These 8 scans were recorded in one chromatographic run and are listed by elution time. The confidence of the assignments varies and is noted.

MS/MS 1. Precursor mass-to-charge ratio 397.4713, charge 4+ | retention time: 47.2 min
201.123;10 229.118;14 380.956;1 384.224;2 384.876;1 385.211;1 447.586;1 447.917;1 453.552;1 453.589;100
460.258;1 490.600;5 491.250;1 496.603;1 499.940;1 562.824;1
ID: VEPHQLAIDRPSPK - 60%
What each peak is:
m/z 562.824: y10^2
m/z 453.589: y12^3
m/z 496.603: y13^3
m/z 229.118: b2
m/z 201.123: a2

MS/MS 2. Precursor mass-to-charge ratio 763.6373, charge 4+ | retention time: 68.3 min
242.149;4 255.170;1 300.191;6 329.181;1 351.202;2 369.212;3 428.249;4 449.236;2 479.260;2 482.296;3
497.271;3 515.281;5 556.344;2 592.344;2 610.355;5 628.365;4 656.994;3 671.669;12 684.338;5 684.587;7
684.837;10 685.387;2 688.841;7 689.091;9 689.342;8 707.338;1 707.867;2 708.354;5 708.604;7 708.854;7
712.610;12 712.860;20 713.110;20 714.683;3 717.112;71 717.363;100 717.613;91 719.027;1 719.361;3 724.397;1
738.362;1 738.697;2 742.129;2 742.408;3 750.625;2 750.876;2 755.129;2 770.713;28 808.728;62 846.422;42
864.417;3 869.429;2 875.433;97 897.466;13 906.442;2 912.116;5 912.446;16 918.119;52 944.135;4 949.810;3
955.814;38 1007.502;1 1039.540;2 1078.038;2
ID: SVLQSINPAEPHREC(cam)PNPKPDEAPLQK - 90%
Monoisotopic mass: 3050.5244 Da; Mass error: -1.4 ppm; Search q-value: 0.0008; Taxon: Mus musculus
What each peak is:
m/z 556.344: y5
m/z 685.387: y6
m/z 897.466: y8
m/z 449.236: y8^2
m/z 671.669: y17^3
m/z 714.683: y18^3
m/z 738.362: y19^3
m/z 770.713: y20^3
m/z 808.728: y21^3
m/z 846.422: y22^3
m/z 875.433: y23^3
m/z 918.119: y24^3
m/z 688.841: y24^4
m/z 955.814: y25^3
m/z 717.112: y25^4
m/z 300.191: b3
m/z 428.249: b4
m/z 515.281: b5
m/z 628.365: b6
m/z 742.408: b7
m/z 1039.540: b10
m/z 1078.038: b19^2
m/z 719.027: b19^3
m/z 497.271: b5-18
m/z 610.355: b6-18
m/z 724.397: b7-18
m/z 242.149: int. LQ
m/z 329.181: int. LQS
m/z 689.091: y24^4+i
m/z 689.342: y24^4+2i
m/z 717.363: y25^4+i
m/z 717.613: y25^4+2i
m/z 719.361: b19^3+i
m/z 738.697: y19^3+i

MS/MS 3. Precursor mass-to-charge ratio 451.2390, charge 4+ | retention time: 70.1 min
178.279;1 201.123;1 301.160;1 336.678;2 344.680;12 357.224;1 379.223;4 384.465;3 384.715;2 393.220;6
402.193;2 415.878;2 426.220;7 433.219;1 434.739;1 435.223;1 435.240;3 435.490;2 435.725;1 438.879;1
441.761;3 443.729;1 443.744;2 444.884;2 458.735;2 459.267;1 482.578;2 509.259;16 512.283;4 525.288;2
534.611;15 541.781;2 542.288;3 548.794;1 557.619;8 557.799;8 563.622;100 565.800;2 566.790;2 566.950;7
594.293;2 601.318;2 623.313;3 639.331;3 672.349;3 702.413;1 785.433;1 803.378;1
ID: ISRPM(ox)ALTIDYVNHR - 99%
Monoisotopic mass: 1800.9305 Da; Mass error: -2.0 ppm; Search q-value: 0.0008; Taxon: Mus musculus
What each peak is:
m/z 426.220: y3
m/z 525.288: y4
m/z 344.680: y5^2
m/z 803.378: y6
m/z 402.193: y6^2
m/z 458.735: y7^2
m/z 509.259: y8^2
m/z 565.800: y9^2
m/z 482.578: y12^3
m/z 534.611: y13^3
m/z 563.622: y14^3
m/z 201.123: b2
m/z 357.224: b3
m/z 601.318: b5
m/z 301.160: b5^2
m/z 672.349: b6
m/z 336.678: b6^2
m/z 785.433: b7
m/z 393.220: b7^2
m/z 443.744: b8^2
m/z 557.799: b10^2
m/z 639.331: b11^2
m/z 434.739: b8-18^2
m/z 548.794: b10-18^2
m/z 435.240: precursor-64^4
m/z 435.490: precursor-64^4+i

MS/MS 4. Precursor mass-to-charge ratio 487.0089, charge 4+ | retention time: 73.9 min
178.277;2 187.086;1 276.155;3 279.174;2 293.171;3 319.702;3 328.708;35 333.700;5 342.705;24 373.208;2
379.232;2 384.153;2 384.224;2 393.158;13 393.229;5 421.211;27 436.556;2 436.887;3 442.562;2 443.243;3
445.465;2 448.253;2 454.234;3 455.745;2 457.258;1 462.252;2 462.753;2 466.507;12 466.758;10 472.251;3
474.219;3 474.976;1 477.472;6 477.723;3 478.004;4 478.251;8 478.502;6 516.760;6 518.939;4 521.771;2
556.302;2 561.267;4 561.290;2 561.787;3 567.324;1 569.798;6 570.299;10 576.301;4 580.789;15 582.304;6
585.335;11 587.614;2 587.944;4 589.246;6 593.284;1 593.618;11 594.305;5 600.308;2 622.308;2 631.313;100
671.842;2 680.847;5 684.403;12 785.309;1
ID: SIRDLVTQM(ox)INREPEK - 99%
Monoisotopic mass: 1944.0099 Da; Mass error: -1.7 ppm; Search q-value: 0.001; Taxon: Mus musculus
What each peak is:
m/z 276.155: y2
m/z 373.208: y3
m/z 443.243: y7^2
m/z 516.760: y8^2
m/z 580.789: y9^2
m/z 631.313: y10^2
m/z 421.211: y10^3
m/z 680.847: y11^2
m/z 454.234: y11^3
m/z 582.304: y14^3
m/z 472.251: b4
m/z 585.335: b5
m/z 293.171: b5^2
m/z 684.403: b6
m/z 342.705: b6^2
m/z 393.229: b7^2
m/z 457.258: b8^2
m/z 600.308: b15^3
m/z 622.308: y10-18^2
m/z 671.842: y11-18^2
m/z 567.324: b5-18
m/z 333.700: b6-18^2
m/z 384.224: b7-18^2
m/z 448.253: b8-18^2
m/z 521.771: b9-18^2

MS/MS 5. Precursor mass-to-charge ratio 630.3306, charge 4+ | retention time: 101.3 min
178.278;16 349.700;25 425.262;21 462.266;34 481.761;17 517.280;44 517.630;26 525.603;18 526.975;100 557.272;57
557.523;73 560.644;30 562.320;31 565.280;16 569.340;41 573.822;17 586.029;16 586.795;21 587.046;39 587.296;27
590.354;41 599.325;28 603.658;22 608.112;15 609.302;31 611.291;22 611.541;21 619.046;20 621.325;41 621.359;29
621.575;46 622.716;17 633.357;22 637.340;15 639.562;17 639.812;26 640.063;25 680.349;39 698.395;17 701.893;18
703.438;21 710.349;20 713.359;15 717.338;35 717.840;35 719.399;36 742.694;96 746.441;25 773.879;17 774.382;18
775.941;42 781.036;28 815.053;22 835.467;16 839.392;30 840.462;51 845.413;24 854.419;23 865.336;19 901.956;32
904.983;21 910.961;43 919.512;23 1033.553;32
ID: RTVQNVLDLRQNLEETM(ox)SSLR - 90%
Monoisotopic mass: 2517.2969 Da; Mass error: -1.4 ppm; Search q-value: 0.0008; Taxon: Mus musculus
What each peak is:
m/z 462.266: y4
m/z 609.302: y5
m/z 710.349: y6
m/z 839.392: y7
m/z 854.419: y14^2
m/z 910.961: y15^2
m/z 599.325: b5
m/z 698.395: b6
m/z 349.700: b6^2
m/z 719.399: b12^2
m/z 775.941: b13^2
m/z 517.630: b13^3
m/z 840.462: b14^2
m/z 560.644: b14^3
m/z 904.983: b15^2
m/z 603.658: b15^3
m/z 637.340: b16^3
m/z 845.413: y14-18^2
m/z 901.956: y15-18^2

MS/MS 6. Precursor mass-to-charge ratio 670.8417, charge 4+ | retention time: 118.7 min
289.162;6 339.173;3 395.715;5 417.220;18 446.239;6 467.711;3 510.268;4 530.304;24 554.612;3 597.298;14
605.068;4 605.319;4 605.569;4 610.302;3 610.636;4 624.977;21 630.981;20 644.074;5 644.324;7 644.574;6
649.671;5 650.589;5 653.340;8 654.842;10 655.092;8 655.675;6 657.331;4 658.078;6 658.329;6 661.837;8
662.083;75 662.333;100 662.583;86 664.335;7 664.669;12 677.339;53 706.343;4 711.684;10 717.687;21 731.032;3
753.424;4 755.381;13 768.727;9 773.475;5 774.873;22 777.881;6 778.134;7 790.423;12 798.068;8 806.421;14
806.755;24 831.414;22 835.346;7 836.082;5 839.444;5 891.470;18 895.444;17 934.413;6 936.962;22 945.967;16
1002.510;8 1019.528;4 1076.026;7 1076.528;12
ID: GNLEEENRHLLDQIQTLM(ox)LQNR - 90%
Monoisotopic mass: 2679.3399 Da; Mass error: -0.8 ppm; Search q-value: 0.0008
What each peak is:
m/z 289.162: y2
m/z 417.220: y3
m/z 530.304: y4
m/z 677.339: y5
m/z 339.173: y5^2
m/z 790.423: y6
m/z 395.715: y6^2
m/z 891.470: y7
m/z 446.239: y7^2
m/z 1019.528: y8
m/z 510.268: y8^2
m/z 774.873: b13^2
m/z 831.414: b14^2
m/z 554.612: b14^3
m/z 895.444: b15^2
m/z 597.298: b15^3
m/z 945.967: b16^2
m/z 630.981: b16^3
m/z 1002.510: b17^2
m/z 1076.026: b18^2
m/z 717.687: b18^3
m/z 755.381: b19^3
m/z 798.068: b20^3
m/z 836.082: b21^3
m/z 644.324: b11-18^2
m/z 936.962: b16-18^2
m/z 654.842: precursor-64^4
m/z 655.092: precursor-64^4+i
m/z 1076.528: b18^2+i

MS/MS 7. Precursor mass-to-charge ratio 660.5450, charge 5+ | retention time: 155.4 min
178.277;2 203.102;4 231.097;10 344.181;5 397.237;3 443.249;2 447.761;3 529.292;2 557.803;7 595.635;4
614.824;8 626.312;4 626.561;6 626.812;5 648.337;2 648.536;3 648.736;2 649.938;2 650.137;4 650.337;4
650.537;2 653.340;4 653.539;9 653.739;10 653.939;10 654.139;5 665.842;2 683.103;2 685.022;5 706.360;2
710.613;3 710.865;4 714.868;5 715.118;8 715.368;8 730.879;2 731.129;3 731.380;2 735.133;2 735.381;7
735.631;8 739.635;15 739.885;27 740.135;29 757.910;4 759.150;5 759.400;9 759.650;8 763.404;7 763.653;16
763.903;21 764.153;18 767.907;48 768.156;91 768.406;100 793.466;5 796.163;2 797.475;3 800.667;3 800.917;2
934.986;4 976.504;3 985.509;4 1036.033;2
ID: TEIVQLLLQHMAHPDAATTNGYTPLHISAR - 90%
Monoisotopic mass: 3297.6928 Da; Mass error: -1.3 ppm; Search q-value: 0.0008; Taxon: Mus musculus
What each peak is:
m/z 793.466: y7
m/z 397.237: y7^2
m/z 447.761: y8^2
m/z 529.292: y9^2
m/z 557.803: y10^2
m/z 614.824: y11^2
m/z 595.635: y17^3
m/z 231.097: b2
m/z 344.181: b3
m/z 443.249: b4
m/z 797.475: b7
m/z 757.910: b13^2
m/z 934.986: b17^2
m/z 985.509: b18^2
m/z 1036.033: b19^2
m/z 976.504: b18-18^2
m/z 203.102: a2

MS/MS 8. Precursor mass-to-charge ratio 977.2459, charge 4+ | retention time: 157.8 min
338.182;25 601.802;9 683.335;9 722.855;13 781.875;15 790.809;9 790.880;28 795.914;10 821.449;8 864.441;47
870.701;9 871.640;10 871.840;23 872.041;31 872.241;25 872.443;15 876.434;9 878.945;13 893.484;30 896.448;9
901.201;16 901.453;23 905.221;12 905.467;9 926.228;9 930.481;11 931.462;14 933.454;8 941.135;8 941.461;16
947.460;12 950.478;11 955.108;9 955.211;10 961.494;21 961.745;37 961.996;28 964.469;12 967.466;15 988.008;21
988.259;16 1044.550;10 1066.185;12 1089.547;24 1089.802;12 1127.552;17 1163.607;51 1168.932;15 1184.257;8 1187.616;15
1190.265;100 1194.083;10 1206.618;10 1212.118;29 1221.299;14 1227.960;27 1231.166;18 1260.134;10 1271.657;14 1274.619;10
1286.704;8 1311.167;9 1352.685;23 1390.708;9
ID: SHIPEQLM(ox)HIYSQPIAILQTSDLFSM(ox)PEQLHAAK - 90%
Monoisotopic mass: 3904.9492 Da; Mass error: +1.4 ppm; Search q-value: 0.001; Taxon: Mus musculus
What each peak is:
m/z 893.484: y8
m/z 1127.552: y10
m/z 1274.619: y11
m/z 1163.607: y21^2
m/z 1352.685: y24^2
m/z 1190.265: y31^3
m/z 1227.960: y32^3
m/z 338.182: b3
m/z 601.802: b10^2
m/z 683.335: b11^2
m/z 790.880: b13^2
m/z 931.462: b16^2
m/z 988.008: b17^2
m/z 1044.550: b18^2
m/z 1260.134: b22^2
m/z 781.875: b13-18^2

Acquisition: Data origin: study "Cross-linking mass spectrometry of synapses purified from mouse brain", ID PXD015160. The sample was sourced from Mus musculus. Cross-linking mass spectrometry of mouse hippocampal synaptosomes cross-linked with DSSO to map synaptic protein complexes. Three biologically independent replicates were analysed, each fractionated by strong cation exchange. Conditions of this sample: material: hippocampal synaptosomes; treatment: DSSO cross-linking. Digestion enzyme: trypsin. Acquired on LTQ Orbitrap with CID.